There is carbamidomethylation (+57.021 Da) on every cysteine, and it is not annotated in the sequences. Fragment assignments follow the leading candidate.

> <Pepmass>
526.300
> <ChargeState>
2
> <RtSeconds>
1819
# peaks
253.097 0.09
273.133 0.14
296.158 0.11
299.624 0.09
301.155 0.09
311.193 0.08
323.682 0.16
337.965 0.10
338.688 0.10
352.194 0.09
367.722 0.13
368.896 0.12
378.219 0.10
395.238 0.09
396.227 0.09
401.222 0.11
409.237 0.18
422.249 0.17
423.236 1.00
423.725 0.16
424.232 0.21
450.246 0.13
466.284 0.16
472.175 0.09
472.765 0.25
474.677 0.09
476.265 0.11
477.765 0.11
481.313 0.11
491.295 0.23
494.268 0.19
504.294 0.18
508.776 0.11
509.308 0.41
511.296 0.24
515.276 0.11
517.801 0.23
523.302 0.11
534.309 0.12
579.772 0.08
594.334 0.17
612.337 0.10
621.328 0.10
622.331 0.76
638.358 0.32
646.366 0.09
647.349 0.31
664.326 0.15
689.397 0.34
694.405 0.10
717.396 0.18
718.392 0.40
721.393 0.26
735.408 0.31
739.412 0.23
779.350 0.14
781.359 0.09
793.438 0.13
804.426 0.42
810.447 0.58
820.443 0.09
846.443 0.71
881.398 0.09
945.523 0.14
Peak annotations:
638.36: y6
739.41: y7 +T
810.45: y8 +A
735.41: b7
621.33: y6-NH3
721.39: y7-H2O
296.16: b3-NH3
396.23: b4-H2O
509.31: b5-H2O
646.37: b6-H2O
647.35: b6-NH3
323.68: b6-H2O++
717.40: b7-H2O
718.39: b7-NH3
846.44: b8-NH3
423.24: b8-H2O++
423.73: b8-NH3++
945.52: b9-NH3
472.77: b9-H2O++
450.25: internal LHAQ
Best candidate: QIATLHAQVA
P(correct): 85%
Next best: other (confidence 15%)
Chemical formula: C46H78N14O14; Monoisotopic mass: 1050.5822 Da; Explained intensity: 47%; Cleavages seen: 4 of 9; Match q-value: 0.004; Protein match: Myosin-9 (MYH9, P35579); Protein's organism: Homo sapiens; Neutral mass: 1050.585 Da; Specificity: one end was not made by the enzyme

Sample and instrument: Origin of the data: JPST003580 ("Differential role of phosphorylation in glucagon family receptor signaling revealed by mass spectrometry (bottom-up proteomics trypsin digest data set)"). Material from Homo sapiens was analysed. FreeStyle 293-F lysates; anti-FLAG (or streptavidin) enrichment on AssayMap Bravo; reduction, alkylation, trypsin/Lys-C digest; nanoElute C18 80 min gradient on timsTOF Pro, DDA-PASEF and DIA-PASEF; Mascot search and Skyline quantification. Recorded for this sample: strain: FreeStyle 293-F; material: cells; treatment: vehicle (DMSO); time: 10 min. Proteins were cut into peptides with trypsin.